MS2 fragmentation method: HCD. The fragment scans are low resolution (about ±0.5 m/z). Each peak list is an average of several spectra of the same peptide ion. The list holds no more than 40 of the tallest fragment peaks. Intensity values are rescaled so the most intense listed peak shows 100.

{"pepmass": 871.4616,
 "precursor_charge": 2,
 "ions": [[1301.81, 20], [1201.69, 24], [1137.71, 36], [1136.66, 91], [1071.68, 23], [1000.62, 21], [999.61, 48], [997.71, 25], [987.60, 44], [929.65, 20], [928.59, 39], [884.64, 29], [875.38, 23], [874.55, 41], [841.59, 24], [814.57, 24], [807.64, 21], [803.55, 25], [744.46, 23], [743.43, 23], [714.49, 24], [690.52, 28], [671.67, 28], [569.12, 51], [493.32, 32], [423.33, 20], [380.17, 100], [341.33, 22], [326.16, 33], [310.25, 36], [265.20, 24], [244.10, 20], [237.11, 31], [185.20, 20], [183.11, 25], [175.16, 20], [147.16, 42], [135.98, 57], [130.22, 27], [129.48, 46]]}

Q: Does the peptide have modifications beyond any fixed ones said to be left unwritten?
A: No reportable modification.

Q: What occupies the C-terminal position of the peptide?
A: That is lysine (K).

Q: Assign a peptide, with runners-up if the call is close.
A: TYDLIHASGLFTLYK
Confidence in the match: confident

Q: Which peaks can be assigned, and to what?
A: y1-NH3 = 130.22, imm Y = 135.98, y1 = 147.16, a2 = 237.11, b2 = 265.20, y2 = 310.25, b3 = 380.17, y3 = 423.33, b4 = 493.32, y10++ = 569.12, b6 = 743.43, b7 = 814.57, y7 = 841.59, y8 = 928.59, y8 iso1 = 929.65, y9 = 999.61, y9 iso1 = 1000.62, b10 = 1071.68, y10 = 1136.66, y10 iso1 = 1137.71, b12-H2O = 1301.81

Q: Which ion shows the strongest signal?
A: m/z 380.17 represents b3, namely the first 3 residues (TYD), charge 1+.

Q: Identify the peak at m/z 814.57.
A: The ion b7 accounts for m/z 814.57: the first 7 residues (TYDLIHA), charge 1+.

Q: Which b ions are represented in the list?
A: b2, b3, b4, b6, b7 and b10.